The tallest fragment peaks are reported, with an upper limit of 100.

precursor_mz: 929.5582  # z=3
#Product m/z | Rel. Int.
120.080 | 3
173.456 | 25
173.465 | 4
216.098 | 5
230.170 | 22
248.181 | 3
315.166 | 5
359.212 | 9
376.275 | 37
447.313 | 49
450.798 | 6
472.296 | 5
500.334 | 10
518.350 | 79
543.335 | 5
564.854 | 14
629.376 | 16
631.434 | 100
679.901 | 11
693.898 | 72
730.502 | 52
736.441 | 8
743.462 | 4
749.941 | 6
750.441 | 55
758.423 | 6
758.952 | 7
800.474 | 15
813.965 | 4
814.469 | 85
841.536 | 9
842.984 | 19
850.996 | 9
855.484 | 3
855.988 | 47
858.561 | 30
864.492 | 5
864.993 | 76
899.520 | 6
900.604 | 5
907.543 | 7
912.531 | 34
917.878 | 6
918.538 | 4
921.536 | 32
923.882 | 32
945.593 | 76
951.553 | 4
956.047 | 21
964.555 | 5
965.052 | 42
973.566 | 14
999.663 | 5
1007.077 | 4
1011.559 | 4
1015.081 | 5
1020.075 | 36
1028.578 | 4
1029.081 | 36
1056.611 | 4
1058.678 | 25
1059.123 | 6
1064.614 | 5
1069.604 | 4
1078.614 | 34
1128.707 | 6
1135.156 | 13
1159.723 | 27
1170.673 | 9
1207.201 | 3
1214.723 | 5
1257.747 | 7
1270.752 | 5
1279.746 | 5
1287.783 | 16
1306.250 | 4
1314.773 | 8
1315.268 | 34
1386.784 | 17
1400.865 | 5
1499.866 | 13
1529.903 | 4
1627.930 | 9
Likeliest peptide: [TMT6plex]-ELAK[TMT6plex]VEEEIQTLSQVLAAK[TMT6plex], 0.99
Modifications: a TMT 6/10/11-plex tag on the N-terminus, a TMT 6/10/11-plex tag on K4 and a TMT 6/10/11-plex tag on K19
Molecular formula: C116[13C]12H219N26[15N]3O38
Matched intensity: 83%
Observed mass: 2785.653 Da
Ions assigned: 376.275: y1, 447.313: y2, 518.350: y3, 631.434: y4, 730.502: y5, 858.561: y6, 945.593: y7, 1058.678: y8, 1159.723: y9, 1287.783: y10, 1400.865: y11, 1529.903: y12, 1214.723: y18^2+, 359.212: b1, 472.296: b2, 543.335: b3, 450.798: b4^2+, 999.663: b5, 500.334: b5^2+, 1128.707: b6, 564.854: b6^2+, 1257.747: b7, 629.376: b7^2+, 1386.784: b8, 693.898: b8^2+, 1499.866: b9, 750.441: b9^2+, 1627.930: b10, 814.469: b10^2+, 864.993: b11^2+, 921.536: b12^2+, 965.052: b13^2+, 1029.081: b14^2+, 1078.614: b15^2+, 1135.156: b16^2+, 1170.673: b17^2+, 841.536: y6-NH3, 1270.752: y10-NH3, 855.988: b11-H2O^2+, 912.531: b12-H2O^2+, 956.047: b13-H2O^2+, 1020.075: b14-H2O^2+, 1069.604: b15-H2O^2+, 923.882: parent-NH3^3+, 216.098: int(SQ), 315.166: int(SQV), 230.170: whole tag

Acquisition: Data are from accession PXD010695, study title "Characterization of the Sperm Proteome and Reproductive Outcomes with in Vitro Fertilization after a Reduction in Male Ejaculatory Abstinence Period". Sample source (organism): Homo sapiens. Experimental condition: material: sperm from semen; clinical group: normal. Protease used: trypsin. The instrument in this experiment was Orbitrap Fusion; ions were fragmented by HCD.